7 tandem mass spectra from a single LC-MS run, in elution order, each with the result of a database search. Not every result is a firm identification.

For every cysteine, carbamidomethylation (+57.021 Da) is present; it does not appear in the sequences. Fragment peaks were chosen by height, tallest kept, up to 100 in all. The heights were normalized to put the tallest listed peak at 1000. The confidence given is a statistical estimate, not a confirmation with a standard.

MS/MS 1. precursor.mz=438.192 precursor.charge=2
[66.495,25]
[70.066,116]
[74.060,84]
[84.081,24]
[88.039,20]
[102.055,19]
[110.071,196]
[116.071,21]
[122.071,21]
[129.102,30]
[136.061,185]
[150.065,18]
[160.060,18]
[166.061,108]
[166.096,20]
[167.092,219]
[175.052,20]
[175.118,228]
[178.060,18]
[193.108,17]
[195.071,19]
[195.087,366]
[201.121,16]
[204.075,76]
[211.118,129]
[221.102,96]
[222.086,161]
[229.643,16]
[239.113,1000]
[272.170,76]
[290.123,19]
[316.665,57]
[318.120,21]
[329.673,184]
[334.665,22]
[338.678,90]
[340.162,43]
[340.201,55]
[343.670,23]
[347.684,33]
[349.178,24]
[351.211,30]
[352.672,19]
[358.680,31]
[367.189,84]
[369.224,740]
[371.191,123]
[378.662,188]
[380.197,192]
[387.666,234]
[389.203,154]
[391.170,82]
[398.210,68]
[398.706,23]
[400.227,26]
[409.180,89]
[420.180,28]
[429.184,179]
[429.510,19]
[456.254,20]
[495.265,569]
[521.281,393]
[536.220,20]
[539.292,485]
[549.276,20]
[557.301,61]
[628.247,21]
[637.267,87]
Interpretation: THTS[+79.9663]PPR (98%)
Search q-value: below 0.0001
Annotated peaks: 175.118 -> y1, 272.170 -> y2, 369.224 -> y3, 536.220 -> y4, 637.267 -> y5, 387.666 -> y6++, 239.113 -> b2, 340.162 -> b3, 351.211 -> y3-H2O, 539.292 -> y5-H3PO4, 338.678 -> y6-H3PO4++, 378.662 -> y6-H2O++, 221.102 -> b2-H2O, 409.180 -> b4-H3PO4, 74.060 -> a1, 211.118 -> a2, 389.203 -> parent-H3PO4++, 429.184 -> parent-H2O++, 70.066 -> P immonium, 110.071 -> H immonium

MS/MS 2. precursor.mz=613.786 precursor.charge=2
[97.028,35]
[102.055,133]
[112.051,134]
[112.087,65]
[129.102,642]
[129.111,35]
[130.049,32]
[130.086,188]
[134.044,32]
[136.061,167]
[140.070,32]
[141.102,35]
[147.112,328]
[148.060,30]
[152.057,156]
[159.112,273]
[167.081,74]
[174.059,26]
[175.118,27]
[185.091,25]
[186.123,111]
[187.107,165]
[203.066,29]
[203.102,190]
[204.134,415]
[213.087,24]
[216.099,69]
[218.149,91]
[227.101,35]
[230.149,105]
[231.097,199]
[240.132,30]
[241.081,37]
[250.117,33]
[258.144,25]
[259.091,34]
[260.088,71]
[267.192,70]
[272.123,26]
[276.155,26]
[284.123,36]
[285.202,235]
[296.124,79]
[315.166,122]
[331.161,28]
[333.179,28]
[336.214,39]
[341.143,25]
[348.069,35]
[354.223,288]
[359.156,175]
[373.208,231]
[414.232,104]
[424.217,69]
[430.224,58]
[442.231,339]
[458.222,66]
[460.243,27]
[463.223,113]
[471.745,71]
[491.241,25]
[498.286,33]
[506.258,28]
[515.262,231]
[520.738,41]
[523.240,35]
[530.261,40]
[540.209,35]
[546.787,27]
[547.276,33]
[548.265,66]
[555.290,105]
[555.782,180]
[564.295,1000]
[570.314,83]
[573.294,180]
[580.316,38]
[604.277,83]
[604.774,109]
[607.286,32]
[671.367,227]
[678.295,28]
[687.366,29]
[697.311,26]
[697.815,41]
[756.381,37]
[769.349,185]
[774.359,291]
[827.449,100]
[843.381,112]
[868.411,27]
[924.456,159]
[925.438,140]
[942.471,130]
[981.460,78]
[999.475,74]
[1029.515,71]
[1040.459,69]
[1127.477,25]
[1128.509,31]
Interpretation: VSDGVTKS[+79.9663]PEK (99%)
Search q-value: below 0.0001
Annotated peaks: 147.112 -> y1, 276.155 -> y2, 373.208 -> y3, 540.209 -> y4, 769.349 -> y6, 868.411 -> y7, 925.438 -> y8, 463.223 -> y8++, 1040.459 -> y9, 520.738 -> y9++, 187.107 -> b2, 359.156 -> b4, 458.222 -> b5, 687.366 -> b7, 129.102 -> y1-H2O, 130.086 -> y1-NH3, 258.144 -> y2-H2O, 442.231 -> y4-H3PO4, 671.367 -> y6-H3PO4, 414.232 -> y8-H3PO4++, 471.745 -> y9-H3PO4++, 1029.515 -> y10-H3PO4, 515.262 -> y10-H3PO4++, 284.123 -> b3-H2O, 341.143 -> b4-H2O, 756.381 -> b8-H3PO4, 159.112 -> a2, 331.161 -> a4, 604.774 -> parent-H2O++, 260.088 -> SDG internal, 272.123 -> DGV internal, 102.055 -> E immonium

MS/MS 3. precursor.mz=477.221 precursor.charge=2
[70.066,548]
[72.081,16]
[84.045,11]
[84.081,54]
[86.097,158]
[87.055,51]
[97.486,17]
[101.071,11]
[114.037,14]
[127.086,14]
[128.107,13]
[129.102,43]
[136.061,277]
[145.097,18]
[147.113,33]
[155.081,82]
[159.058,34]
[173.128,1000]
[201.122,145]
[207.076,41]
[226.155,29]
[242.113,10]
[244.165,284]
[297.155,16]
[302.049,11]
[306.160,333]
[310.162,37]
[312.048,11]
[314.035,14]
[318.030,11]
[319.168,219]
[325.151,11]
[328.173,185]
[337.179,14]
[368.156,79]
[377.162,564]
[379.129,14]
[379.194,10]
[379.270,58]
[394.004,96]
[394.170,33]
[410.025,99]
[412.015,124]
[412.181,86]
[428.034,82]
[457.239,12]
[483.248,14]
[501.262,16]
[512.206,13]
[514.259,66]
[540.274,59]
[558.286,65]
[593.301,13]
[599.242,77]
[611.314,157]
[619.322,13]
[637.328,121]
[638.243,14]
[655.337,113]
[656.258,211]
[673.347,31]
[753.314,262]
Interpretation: SLPGSTS[+79.9663]PK (75%); SLPGST[+79.9663]SPK (15%); SLPGS[+79.9663]TSPK (5%)
Annotated peaks, assuming the first: 147.113 -> y1, 244.165 -> y2, 512.206 -> y4, 599.242 -> y5, 656.258 -> y6, 753.314 -> y7, 377.162 -> y7++, 201.122 -> b2, 129.102 -> y1-H2O, 226.155 -> y2-H2O, 501.262 -> y5-H3PO4, 558.286 -> y6-H3PO4, 655.337 -> y7-H3PO4, 328.173 -> y7-H3PO4++, 368.156 -> y7-H2O++, 173.128 -> a2, 127.086 -> PG-CO internal, 155.081 -> PG internal, 242.113 -> PGS internal, 70.066 -> P immonium, 84.081 -> K-NH3 immonium, 86.097 -> L/I immonium

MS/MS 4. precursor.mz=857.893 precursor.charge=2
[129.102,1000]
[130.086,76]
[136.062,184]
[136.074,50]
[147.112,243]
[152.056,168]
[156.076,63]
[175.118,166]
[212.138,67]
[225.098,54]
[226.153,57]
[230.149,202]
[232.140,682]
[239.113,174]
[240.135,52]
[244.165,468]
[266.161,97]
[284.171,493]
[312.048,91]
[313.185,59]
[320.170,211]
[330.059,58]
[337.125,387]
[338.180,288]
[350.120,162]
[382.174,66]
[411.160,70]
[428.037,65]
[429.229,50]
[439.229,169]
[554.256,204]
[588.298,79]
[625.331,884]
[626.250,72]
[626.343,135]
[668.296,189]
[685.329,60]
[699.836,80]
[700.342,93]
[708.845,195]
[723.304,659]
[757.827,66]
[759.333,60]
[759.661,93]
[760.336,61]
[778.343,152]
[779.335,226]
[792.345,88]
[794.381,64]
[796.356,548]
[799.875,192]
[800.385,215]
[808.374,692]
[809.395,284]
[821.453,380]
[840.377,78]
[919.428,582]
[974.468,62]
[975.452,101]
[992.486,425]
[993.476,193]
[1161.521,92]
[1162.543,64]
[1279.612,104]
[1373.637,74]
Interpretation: LSHTDNQPVPSQS[+79.9663]PK (98%)
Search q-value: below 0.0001
Annotated peaks: 147.112 -> y1, 244.165 -> y2, 411.160 -> y3, 626.250 -> y5, 723.304 -> y6, 919.428 -> y8, 1161.521 -> y10, 757.827 -> y13++, 338.180 -> b3, 439.229 -> b4, 554.256 -> b5, 668.296 -> b6, 796.356 -> b7, 992.486 -> b9, 129.102 -> y1-H2O, 130.086 -> y1-NH3, 226.153 -> y2-H2O, 313.185 -> y3-H3PO4, 625.331 -> y6-H3PO4, 821.453 -> y8-H3PO4, 1279.612 -> y12-H3PO4, 708.845 -> y13-H3PO4++, 792.345 -> y14-H2O++, 320.170 -> b3-H2O, 778.343 -> b7-H2O, 779.335 -> b7-NH3, 974.468 -> b9-H2O, 975.452 -> b9-NH3, 1373.637 -> b13-H3PO4, 225.098 -> SH internal, 239.113 -> HT internal

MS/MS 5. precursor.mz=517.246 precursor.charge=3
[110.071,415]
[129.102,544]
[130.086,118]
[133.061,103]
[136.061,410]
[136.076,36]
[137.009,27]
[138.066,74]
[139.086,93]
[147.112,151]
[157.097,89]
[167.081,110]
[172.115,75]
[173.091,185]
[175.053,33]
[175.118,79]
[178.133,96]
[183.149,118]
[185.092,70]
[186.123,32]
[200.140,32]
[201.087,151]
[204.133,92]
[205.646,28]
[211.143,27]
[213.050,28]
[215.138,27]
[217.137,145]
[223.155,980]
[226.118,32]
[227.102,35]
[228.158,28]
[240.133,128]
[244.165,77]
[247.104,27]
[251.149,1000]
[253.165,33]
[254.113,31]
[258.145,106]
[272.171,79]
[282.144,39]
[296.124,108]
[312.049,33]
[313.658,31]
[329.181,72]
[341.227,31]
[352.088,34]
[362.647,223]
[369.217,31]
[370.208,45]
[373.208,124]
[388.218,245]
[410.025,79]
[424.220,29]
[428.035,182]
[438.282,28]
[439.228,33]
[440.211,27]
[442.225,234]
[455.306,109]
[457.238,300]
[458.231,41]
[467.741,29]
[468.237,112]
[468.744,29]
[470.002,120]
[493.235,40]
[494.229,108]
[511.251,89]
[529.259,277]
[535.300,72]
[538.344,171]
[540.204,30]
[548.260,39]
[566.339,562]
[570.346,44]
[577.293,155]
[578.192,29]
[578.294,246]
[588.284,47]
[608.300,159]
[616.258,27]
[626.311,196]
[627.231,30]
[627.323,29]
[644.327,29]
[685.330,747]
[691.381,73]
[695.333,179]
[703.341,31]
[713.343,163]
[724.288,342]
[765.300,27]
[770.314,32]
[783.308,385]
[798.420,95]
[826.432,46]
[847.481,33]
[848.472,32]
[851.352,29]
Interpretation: AEEKAPSLPSS[+79.9663]PEK (85%)
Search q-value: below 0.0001
Annotated peaks: 147.112 -> y1, 373.208 -> y3, 540.204 -> y4, 627.231 -> y5, 724.288 -> y6, 362.647 -> y6++, 201.087 -> b2, 529.259 -> b5, 626.311 -> b6, 313.658 -> b6++, 713.343 -> b7, 826.432 -> b8, 129.102 -> y1-H2O, 130.086 -> y1-NH3, 258.145 -> y2-H2O, 442.225 -> y4-H3PO4, 440.211 -> b4-H2O, 511.251 -> b5-H2O, 608.300 -> b6-H2O, 695.333 -> b7-H2O, 173.091 -> a2, 329.181 -> EKA internal, 352.088 -> PSS[+79.9663] internal

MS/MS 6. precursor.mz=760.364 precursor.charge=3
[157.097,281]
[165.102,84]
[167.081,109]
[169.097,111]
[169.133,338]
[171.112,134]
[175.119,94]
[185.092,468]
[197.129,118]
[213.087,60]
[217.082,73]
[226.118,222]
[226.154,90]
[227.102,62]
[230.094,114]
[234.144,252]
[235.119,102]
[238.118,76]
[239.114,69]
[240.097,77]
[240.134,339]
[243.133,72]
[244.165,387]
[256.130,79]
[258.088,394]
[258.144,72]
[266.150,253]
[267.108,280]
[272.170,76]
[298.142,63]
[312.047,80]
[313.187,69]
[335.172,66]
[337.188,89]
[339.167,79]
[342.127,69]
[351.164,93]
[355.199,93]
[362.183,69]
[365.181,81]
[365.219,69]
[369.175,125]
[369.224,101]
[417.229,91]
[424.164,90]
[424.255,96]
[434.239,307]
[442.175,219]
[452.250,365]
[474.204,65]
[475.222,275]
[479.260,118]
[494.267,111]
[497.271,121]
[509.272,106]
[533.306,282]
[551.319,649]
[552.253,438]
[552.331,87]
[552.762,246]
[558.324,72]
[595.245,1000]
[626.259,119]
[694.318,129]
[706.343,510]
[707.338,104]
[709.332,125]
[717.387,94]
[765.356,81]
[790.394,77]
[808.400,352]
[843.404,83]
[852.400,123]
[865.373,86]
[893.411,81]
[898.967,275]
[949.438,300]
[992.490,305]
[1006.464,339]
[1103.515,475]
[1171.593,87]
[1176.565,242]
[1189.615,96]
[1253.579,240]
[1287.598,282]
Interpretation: VPPASVPCPSPSPGPSAVPSS[+79.9663]PK (98%)
Annotated peaks: 244.165 -> y2, 595.245 -> y5, 694.318 -> y6, 765.356 -> y7, 949.438 -> y9, 475.222 -> y9++, 1006.464 -> y10, 1103.515 -> y11, 552.253 -> y11++, 1287.598 -> y13, 197.129 -> b2, 365.219 -> b4, 452.250 -> b5, 551.319 -> b6, 808.400 -> b8, 992.490 -> b10, 1176.565 -> b12, 226.154 -> y2-H2O, 313.187 -> y3-H3PO4, 157.097 -> y3-H3PO4++, 497.271 -> y5-H3PO4, 1189.615 -> y13-H3PO4, 434.239 -> b5-H2O, 533.306 -> b6-H2O, 790.394 -> b8-H2O, 169.133 -> a2, 424.255 -> a5, 167.081 -> PS-H2O internal, 169.097 -> PA internal, 171.112 -> AV internal, 185.092 -> PS internal, 230.094 -> PC-CO internal, 238.118 -> PAS-H2O internal, 240.134 -> ASV-H2O internal, 256.130 -> PAS internal, 258.088 -> PC internal, 258.144 -> ASV internal, 266.150 -> PPA internal, 339.167 -> PSPG internal, 355.199 -> PASV internal, 369.175 -> PSPS internal, 442.175 -> PCPS internal, 509.272 -> PGPSAV internal, 626.259 -> PCPSPS internal

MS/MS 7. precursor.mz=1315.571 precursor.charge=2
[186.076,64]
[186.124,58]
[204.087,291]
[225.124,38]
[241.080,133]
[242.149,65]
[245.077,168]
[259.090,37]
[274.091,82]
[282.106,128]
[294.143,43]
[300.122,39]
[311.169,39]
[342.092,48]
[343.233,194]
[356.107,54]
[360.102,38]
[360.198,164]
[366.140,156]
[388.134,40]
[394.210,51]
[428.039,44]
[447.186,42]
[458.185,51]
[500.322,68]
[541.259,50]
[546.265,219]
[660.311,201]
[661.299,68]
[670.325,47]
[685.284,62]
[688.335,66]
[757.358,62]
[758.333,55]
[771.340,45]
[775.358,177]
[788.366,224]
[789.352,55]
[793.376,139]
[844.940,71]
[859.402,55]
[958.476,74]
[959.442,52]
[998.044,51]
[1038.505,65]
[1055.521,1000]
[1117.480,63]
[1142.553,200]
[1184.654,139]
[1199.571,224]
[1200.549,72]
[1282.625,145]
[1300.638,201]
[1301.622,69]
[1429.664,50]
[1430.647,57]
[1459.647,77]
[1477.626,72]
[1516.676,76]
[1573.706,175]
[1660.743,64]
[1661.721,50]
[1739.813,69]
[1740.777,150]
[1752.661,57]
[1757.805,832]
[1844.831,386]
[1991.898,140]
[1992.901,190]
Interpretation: LQS[+79.9663]TEFSPSGSETGSPGLQNGEGQR (80%); LQST[+79.9663]EFSPSGSETGSPGLQNGEGQR (20%)
Annotated peaks, assuming the first: 360.198 -> y3, 546.265 -> y5, 660.311 -> y6, 788.366 -> y7, 958.476 -> y9, 1055.521 -> y10, 1142.553 -> y11, 1199.571 -> y12, 1300.638 -> y13, 1429.664 -> y14, 1516.676 -> y15, 1573.706 -> y16, 1660.743 -> y17, 1757.805 -> y18, 1844.831 -> y19, 1991.898 -> y20, 242.149 -> b2, 771.340 -> y7-NH3, 1038.505 -> y10-NH3, 1282.625 -> y13-H2O, 1739.813 -> y18-H2O, 1740.777 -> y18-NH3, 225.124 -> b2-NH3, 311.169 -> b3-H3PO4, 541.259 -> b5-H3PO4, 688.335 -> b6-H3PO4, 775.358 -> b7-H3PO4, 959.442 -> b9-H3PO4, 1477.626 -> b15-H3PO4, 458.185 -> PSGSE internal, 1992.901 -> y20 iso1

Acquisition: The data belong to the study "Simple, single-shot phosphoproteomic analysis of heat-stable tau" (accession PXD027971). The study covers Macaca mulatta and Rattus norvegicus. Digestion was done with trypsin. Acquired on Q Exactive.